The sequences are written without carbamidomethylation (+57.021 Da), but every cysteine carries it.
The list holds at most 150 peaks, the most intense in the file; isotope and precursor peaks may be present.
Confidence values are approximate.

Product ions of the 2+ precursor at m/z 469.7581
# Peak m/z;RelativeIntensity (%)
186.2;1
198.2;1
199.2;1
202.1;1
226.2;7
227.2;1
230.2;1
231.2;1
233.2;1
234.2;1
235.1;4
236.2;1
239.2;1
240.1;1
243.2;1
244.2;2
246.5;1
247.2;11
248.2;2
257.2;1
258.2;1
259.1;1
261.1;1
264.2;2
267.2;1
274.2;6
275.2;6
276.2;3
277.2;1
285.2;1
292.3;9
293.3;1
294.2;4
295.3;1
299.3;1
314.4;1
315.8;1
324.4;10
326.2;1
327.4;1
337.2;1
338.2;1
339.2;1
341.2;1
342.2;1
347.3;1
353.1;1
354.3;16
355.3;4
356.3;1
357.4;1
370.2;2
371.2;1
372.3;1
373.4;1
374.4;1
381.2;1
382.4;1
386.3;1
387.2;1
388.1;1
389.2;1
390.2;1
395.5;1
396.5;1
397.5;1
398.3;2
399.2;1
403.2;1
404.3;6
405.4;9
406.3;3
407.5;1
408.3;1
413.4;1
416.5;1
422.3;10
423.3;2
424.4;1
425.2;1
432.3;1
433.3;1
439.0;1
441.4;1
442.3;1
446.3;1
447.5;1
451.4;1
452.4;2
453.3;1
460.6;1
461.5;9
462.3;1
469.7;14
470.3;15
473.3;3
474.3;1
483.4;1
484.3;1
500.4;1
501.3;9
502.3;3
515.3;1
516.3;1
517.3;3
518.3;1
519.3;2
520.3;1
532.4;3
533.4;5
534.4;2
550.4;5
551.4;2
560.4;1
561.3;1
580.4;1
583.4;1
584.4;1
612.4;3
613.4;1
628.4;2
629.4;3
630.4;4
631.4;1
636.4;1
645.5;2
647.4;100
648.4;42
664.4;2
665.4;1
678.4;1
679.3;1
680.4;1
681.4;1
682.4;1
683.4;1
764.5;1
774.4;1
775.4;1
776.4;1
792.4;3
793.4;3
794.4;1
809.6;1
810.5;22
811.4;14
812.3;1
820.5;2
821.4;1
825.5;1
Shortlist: {"KYPQQFK": "99%"}
Modified residues: none; Chemical formula: C45H67N11O11; Calculated monoisotopic mass: 937.5022 Da; Precursor error: -0.5 ppm; Order not shown by the fragments: F6-K7
Fragment matches: 294.2 [y2], 422.3 [y3], 550.4 [y4], 647.4 [y5], 324.4 [y5^2+], 810.5 [y6], 292.3 [b2], 517.3 [b4], 404.3 [y3-H2O], 405.4 [y3-NH3], 532.4 [y4-H2O], 533.4 [y4-NH3], 629.4 [y5-H2O], 630.4 [y5-NH3], 274.2 [b2-H2O], 275.2 [b2-NH3], 406.3 [y3-NH3 M+1], 423.3 [y3 M+1], 518.3 [b4 M+1], 534.4 [y4-NH3 M+1], 551.4 [y4 M+1], 631.4 [y5-NH3 M+1], 648.4 [y5 M+1], 811.4 [y6 M+1]

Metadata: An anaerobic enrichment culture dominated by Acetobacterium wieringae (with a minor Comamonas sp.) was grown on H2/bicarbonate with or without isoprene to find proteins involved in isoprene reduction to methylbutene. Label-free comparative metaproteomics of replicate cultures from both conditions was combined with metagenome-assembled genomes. Sample conditions: organism: enrichment culture (Acetobacterium wieringae and Comamonas sp.); material: cells; medium: H2/bicarbonate minimal medium; treatment: isoprene; time: 10 days. Proteolysis was carried out with trypsin. Spectra were acquired by HCD fragmentation; the instrument was Orbitrap Fusion Lumos. Fragments were measured at unit resolution, so match them within 0.5 m/z.